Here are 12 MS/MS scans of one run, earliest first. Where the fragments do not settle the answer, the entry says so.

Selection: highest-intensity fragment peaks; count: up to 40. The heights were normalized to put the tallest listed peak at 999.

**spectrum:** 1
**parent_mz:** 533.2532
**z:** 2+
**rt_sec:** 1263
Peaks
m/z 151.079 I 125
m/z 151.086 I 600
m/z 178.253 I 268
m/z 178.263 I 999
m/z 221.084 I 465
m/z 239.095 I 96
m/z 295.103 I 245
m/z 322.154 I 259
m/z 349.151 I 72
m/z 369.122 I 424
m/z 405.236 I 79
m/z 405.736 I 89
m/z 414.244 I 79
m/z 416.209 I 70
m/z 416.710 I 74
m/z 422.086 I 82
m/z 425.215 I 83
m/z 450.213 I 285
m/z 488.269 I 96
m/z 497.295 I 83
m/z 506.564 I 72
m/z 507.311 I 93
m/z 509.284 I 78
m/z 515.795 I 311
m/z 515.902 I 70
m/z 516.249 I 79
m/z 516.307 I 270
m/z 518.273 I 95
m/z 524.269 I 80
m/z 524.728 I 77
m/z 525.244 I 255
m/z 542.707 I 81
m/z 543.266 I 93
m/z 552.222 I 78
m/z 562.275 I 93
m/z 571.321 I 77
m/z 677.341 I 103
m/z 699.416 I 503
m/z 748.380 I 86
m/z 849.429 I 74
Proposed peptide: SETANIQRM(+15.99)
Confidence: highly likely
Could also be: none in contention
Matched intensity: 14%
Bond coverage: 5 of 8
Protein match: Synaptopodin-2 (SYNPO2, Q9UMS6)
Position in protein: 574-582
Protein's organism: Homo sapiens
Fragment assignments:
322.154: y2
416.209: y7-H2O 2+
416.710: y7-H2O 2+ isotope
425.215: y7 2+
450.213: y3
677.341: y5
748.380: y6
849.429: y7

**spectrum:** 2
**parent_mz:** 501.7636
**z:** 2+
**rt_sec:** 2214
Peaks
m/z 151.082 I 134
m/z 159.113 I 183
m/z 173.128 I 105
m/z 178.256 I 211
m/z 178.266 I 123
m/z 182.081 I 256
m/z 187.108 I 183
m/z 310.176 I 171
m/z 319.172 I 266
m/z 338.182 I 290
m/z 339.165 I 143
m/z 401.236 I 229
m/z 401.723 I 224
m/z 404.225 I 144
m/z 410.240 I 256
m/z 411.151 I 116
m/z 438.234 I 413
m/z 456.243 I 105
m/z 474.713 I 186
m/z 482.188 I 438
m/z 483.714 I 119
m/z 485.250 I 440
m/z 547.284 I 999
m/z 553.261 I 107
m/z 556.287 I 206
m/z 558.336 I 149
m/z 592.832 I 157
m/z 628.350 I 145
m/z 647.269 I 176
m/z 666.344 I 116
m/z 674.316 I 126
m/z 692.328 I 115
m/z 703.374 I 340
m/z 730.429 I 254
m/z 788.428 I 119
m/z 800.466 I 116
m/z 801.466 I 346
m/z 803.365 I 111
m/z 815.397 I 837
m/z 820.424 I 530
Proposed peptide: EAVGVDISGR
Confidence: highly likely
Could also be: none in contention
Matched intensity: 28%
Bond coverage: 4 of 9
Protein match: Centrosomal protein of 44 kDa (CEP44, Q9C0F1)
Position in protein: 154-163
Protein's organism: Homo sapiens
Fragment assignments:
319.172: y3
339.165: b4-H2O
401.723: y8 2+
438.234: b5-H2O
456.243: b5
547.284: y5
553.261: b6-H2O
666.344: b7-H2O
703.374: y7

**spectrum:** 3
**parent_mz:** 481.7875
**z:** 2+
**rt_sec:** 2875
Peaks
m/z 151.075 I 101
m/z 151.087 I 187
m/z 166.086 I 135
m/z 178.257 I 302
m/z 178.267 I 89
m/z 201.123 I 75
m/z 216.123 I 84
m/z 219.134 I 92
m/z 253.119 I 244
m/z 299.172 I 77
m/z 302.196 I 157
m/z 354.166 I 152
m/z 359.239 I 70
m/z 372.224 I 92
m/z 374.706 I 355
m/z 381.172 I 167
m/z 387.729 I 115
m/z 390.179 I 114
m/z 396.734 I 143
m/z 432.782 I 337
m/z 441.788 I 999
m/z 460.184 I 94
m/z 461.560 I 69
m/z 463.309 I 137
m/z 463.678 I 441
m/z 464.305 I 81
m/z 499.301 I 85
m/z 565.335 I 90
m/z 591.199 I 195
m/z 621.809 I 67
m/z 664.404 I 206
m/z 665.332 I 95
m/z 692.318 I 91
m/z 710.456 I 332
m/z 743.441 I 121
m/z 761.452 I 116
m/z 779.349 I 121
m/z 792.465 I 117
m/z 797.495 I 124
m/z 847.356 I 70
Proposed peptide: VAQVKAISF
Confidence: almost certain
Could also be: none in contention
Matched intensity: 23%
Bond coverage: 5 of 8
Protein match: Sugar phosphate exchanger 3 (SLC37A3, Q8NCC5)
Position in protein: 275-283
Protein's organism: Homo sapiens
Fragment assignments:
166.086: y1
253.119: y2
299.172: b3
387.729: y7-H2O 2+
396.734: y7 2+
565.335: y5
664.404: y6
710.456: b7
792.465: y7
797.495: b8

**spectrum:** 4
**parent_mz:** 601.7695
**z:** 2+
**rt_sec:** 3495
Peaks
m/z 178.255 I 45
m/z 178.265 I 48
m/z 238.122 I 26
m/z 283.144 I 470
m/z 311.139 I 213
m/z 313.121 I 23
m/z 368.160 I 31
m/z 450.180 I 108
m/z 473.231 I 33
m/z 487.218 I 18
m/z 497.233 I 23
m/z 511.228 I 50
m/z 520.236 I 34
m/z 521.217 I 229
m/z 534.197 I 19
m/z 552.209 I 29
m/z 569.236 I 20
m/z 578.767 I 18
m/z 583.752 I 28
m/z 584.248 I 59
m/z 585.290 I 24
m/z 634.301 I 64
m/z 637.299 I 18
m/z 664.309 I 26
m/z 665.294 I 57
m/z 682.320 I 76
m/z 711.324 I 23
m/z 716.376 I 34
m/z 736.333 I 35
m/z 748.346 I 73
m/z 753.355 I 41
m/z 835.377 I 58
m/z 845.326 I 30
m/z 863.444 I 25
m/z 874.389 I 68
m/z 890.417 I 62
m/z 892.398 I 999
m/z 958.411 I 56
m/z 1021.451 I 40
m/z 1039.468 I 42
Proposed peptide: YFGSNIAHMY
Confidence: almost certain
Could also be: none in contention
Matched intensity: 84%
Bond coverage: 9 of 9
Protein match: Lysine-specific demethylase 4C (KDM4C, Q9H3R0)
Position in protein: 957-966
Protein's organism: Homo sapiens
Fragment assignments:
283.144: a2
311.139: b2
313.121: y2
368.160: b3
450.180: y3
511.228: b9 2+
520.236: y9 2+
521.217: y4
552.209: b5-NH3
569.236: b5
634.301: y5
664.309: b6-H2O
665.294: b6-NH3
682.320: b6
736.333: b7-NH3
748.346: y6
753.355: b7
835.377: y7
874.389: y8-H2O
890.417: b8
892.398: y8
1021.451: b9
1039.468: y9

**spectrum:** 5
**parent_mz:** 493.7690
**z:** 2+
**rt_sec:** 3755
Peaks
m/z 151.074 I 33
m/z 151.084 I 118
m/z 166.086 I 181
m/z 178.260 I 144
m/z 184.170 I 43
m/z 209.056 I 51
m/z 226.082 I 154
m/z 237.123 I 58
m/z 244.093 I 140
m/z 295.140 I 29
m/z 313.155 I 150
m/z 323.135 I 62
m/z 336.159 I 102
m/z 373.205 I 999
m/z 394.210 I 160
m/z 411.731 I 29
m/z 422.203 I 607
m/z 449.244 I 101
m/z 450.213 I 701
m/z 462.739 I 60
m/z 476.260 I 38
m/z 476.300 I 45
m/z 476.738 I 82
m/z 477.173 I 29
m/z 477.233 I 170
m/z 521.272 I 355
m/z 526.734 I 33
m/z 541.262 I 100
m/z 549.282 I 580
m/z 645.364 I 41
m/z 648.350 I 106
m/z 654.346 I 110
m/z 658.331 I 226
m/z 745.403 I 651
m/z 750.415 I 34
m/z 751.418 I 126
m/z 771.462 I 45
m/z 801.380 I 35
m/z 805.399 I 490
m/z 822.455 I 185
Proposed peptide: SEALHVLAF
Confidence: about even
Could also be: none in contention
Fragment assignments:
166.086: y1
237.123: y2
750.415: b7

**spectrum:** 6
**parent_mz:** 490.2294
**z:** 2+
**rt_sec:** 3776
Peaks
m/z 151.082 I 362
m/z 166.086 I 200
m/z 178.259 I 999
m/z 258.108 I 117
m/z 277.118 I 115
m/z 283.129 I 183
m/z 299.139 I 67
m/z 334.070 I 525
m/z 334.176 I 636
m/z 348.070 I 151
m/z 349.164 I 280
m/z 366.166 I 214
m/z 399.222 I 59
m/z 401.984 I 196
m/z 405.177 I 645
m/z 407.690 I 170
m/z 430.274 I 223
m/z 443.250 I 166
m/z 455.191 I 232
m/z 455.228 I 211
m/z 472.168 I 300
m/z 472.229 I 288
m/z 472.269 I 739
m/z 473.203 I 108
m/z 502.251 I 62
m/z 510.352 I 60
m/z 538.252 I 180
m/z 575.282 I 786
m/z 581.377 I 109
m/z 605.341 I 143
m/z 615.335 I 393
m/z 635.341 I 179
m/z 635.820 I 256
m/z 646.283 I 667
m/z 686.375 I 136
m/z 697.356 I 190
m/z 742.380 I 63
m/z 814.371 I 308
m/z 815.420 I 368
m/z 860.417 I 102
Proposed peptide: QEFPGSPAF
Confidence: almost certain
Could also be: none in contention
Matched intensity: 30%
Bond coverage: 4 of 8
Protein match: Cytosolic Fe-S cluster assembly factor NUBP2 (NUBP2, Q9Y5Y2)
Position in protein: 244-252
Protein's organism: Homo sapiens
Fragment assignments:
166.086: y1
258.108: b2
334.176: y3
405.177: b3
575.282: y6
646.283: b6
814.371: b8
Likely co-fragmented peptide: TEVITAAEF, 2+, precursor 490.75. Ions: y3 366.166, b4 443.250, y5 538.252, b6 615.335, b7 686.375

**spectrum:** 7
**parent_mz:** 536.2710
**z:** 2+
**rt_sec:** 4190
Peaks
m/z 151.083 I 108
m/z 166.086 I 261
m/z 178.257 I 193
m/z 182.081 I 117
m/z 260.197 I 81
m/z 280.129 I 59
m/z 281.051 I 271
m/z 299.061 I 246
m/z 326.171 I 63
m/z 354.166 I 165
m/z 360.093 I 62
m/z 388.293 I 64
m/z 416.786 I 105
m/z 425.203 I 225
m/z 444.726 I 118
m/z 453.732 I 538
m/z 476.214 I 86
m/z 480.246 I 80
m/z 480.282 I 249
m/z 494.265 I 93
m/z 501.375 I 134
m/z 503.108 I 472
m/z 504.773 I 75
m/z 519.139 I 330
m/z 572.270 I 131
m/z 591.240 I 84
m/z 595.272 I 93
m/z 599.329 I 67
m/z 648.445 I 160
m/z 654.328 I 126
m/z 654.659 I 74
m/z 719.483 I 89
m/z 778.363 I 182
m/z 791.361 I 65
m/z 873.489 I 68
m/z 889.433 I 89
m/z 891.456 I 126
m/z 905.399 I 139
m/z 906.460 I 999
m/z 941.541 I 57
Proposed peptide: unassigned
A peptide near this m/z would explain some peaks: AEFQDSLNF, 2+, precursor 535.74. Ions: y1 166.086, y2 280.129, b4 476.214, y4 480.246, b5 591.240, y5 595.272, b7 791.361, b8 905.399

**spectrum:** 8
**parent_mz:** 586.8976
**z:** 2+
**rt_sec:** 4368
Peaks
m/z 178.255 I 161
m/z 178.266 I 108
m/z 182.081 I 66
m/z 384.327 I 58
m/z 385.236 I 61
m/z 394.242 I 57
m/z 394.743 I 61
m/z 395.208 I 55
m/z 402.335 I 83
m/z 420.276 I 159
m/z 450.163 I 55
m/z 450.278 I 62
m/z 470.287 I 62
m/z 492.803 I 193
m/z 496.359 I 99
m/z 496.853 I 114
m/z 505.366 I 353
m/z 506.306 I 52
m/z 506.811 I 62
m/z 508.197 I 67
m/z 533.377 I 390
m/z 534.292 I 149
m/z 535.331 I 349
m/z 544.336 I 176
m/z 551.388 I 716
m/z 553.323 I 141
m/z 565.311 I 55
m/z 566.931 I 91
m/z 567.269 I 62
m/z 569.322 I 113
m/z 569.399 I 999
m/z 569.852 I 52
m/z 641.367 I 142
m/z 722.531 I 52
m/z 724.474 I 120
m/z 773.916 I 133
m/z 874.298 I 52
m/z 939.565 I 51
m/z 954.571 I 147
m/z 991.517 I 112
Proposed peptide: RLLLLLLRY
Confidence: highly likely
Could also be: none in contention
Matched intensity: 4%
Bond coverage: 3 of 8
Protein match: Junctional adhesion molecule B (JAM2, P57087)
Position in protein: 8-16
Protein's organism: Homo sapiens
Fragment assignments:
182.081: y1
496.359: b4
722.531: b6

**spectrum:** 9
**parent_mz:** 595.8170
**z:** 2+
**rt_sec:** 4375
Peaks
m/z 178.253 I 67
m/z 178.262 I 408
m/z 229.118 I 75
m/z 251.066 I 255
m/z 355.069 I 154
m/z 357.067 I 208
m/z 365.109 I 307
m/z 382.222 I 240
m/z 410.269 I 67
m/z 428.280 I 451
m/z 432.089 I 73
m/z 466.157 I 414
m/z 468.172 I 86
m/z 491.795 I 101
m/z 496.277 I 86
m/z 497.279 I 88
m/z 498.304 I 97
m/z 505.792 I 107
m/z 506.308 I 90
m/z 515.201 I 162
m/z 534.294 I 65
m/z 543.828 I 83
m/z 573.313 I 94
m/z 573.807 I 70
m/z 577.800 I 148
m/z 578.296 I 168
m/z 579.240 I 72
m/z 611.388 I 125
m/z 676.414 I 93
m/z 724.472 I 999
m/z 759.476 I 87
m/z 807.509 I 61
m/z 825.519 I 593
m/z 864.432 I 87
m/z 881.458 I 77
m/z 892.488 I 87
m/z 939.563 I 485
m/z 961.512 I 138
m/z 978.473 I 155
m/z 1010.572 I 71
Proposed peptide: VILNM(+15.99)FFKY
Confidence: highly likely
Could also be: none in contention
Matched intensity: 6%
Bond coverage: 2 of 8
Protein match: Serine/threonine-protein phosphatase 6 regulatory subunit 3 (PPP6R3, Q5H9R7)
Position in protein: 374-382
Protein's organism: Homo sapiens
Fragment assignments:
496.277: b8-H2O 2+
864.432: b7-NH3
881.458: b7
978.473: y7

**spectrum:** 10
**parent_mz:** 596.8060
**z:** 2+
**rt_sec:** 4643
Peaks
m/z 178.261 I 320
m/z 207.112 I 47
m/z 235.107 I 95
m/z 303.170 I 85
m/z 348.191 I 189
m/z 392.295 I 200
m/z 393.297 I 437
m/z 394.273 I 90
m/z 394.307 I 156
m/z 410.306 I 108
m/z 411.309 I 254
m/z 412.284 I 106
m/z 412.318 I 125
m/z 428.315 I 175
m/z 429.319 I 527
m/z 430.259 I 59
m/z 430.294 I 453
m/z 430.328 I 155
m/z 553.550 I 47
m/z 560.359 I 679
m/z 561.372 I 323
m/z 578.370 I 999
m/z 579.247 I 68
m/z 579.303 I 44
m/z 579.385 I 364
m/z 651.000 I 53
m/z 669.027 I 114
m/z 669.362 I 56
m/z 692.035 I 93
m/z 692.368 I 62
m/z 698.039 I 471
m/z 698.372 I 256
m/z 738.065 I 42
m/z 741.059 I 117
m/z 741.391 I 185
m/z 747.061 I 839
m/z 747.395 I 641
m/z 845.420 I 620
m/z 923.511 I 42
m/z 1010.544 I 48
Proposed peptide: YALPPPPQFY
Confidence: about even
Could also be: none in contention
Fragment assignments:
207.112: a2
235.107: b2
348.191: b3
845.420: y7

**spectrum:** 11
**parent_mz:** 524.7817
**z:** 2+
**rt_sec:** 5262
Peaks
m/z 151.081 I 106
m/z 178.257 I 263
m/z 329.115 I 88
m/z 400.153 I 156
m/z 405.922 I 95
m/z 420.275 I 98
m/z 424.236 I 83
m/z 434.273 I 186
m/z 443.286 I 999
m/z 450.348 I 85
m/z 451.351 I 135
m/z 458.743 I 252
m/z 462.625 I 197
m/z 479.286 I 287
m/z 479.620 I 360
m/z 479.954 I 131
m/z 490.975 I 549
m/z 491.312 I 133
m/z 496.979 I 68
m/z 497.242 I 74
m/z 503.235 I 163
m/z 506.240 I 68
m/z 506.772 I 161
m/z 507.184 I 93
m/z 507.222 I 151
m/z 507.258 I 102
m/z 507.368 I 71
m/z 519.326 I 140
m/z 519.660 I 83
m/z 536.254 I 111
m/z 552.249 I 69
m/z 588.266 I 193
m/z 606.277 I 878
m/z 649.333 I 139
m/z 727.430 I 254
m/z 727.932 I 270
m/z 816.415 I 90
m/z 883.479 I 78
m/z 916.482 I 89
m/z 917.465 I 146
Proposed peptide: EESFIPLTI
Confidence: highly likely
Could also be: none in contention
Matched intensity: 30%
Bond coverage: 3 of 8
Protein match: Coatomer subunit delta (ARCN1, P48444)
Position in protein: 370-378
Protein's organism: Homo sapiens
Fragment assignments:
443.286: y4
588.266: b5-H2O
606.277: b5
816.415: b7
917.465: b8

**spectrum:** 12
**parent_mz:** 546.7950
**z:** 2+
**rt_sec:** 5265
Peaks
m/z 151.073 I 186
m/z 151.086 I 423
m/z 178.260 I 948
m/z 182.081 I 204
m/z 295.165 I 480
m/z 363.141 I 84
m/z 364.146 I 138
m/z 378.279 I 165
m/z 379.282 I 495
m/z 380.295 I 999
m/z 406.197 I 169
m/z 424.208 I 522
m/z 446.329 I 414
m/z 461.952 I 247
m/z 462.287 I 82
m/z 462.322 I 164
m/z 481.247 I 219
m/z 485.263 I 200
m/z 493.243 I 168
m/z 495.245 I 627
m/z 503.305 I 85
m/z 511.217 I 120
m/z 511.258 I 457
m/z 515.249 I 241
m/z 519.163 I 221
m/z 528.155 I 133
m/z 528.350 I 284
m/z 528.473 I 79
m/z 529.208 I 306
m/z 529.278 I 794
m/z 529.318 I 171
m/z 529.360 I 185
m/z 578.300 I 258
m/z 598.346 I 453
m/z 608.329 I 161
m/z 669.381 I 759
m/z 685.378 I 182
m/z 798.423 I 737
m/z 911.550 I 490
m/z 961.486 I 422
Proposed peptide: EEIIIAEYL
Confidence: almost certain
Could also be: none in contention
Matched intensity: 34%
Bond coverage: 5 of 8
Protein match: NEDD8 ultimate buster 1 (NUB1, Q9Y5A7)
Position in protein: 594-602
Protein's organism: Homo sapiens
Fragment assignments:
295.165: y2
406.197: y3-H2O
424.208: y3
485.263: b4
495.245: y4
598.346: b5
608.329: y5
669.381: b6
798.423: b7
961.486: b8

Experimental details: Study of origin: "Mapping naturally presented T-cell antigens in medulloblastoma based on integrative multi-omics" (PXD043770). Taxonomy: Homo sapiens. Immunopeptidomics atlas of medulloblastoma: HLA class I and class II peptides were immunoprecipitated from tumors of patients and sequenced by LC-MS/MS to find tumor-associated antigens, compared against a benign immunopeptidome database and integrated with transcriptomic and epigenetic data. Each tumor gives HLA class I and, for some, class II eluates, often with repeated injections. Sample details: material: brain tumor tissue; clinical group: medulloblastoma; extract: HLA class I immunoprecipitation (W6/32). Digestion enzyme: none used. The mass spectrometer used was Orbitrap Fusion Lumos, with CID as the fragmentation method.